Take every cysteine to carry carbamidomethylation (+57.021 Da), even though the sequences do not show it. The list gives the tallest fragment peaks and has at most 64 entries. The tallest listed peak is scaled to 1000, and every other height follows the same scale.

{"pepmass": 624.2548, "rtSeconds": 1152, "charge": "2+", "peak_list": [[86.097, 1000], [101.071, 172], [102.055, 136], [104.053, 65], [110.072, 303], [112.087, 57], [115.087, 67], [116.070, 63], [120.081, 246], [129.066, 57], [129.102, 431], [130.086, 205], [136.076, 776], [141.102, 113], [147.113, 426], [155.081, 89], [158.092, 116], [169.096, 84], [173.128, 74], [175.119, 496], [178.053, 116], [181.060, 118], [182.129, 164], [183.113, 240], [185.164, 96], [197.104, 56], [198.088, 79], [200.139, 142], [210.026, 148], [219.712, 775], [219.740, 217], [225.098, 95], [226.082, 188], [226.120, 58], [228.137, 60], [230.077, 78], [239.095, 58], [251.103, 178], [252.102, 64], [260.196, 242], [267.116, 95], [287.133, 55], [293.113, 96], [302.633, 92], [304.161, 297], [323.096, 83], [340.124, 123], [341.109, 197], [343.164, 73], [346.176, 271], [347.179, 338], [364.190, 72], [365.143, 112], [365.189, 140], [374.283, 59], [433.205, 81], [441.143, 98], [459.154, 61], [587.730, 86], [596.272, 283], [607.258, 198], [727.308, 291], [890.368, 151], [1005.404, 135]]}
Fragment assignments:
ion	m/z
y1	175.12
y2	304.16
y3	433.21
y4	596.27
y5	727.31
y6	890.37
y7	1005.40
y1-NH3	158.09
y2-NH3	287.13
b2-H2O	225.10
b2-NH3	226.08
b3-H2O	340.12
b3-NH3	341.11
a1	101.07
imm(E)	102.06
imm(M)	104.05
imm(R-NH3)	112.09
imm(Y)	136.08
What it could be:
- QNDYMYEER [99%]
Modifications: none
Molecular formula: C52H74N14O20S
Precursor mass error: +2.1 ppm
Cleavages seen: 7 of 8
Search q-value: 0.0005
Residues whose order the peaks leave open: Q1-N2

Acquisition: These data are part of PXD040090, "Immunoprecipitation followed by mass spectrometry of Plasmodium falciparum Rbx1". The biological source of the sample is Plasmodium falciparum 3D7. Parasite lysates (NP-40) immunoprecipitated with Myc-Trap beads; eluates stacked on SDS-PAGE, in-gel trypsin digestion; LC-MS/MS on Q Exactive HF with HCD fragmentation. Sample details: genotype: episomal PfRbx1-myc expression; treatment: Myc-Trap immunoprecipitation; extract: anti-Myc immunoprecipitate eluate. Digest: trypsin. Fragmentation by HCD; spectra measured on Q Exactive HF.